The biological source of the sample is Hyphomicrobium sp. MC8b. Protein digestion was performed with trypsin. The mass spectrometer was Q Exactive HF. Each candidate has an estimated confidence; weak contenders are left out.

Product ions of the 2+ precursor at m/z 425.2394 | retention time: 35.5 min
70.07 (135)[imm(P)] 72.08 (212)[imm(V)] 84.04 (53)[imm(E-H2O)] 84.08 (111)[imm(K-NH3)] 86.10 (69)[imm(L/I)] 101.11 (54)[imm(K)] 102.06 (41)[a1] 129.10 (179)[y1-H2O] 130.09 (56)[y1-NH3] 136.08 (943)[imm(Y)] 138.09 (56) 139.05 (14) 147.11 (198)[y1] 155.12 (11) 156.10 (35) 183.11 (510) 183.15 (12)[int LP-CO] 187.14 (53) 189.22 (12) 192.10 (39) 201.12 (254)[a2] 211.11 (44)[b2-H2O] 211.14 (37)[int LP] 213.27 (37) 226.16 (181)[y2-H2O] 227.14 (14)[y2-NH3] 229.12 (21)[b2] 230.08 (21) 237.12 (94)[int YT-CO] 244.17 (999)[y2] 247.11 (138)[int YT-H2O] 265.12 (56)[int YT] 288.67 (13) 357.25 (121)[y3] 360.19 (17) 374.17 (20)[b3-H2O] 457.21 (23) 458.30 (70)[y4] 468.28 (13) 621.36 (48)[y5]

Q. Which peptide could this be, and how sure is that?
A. {"EVYTLPK": "secure, 99%"}

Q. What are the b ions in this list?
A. b2.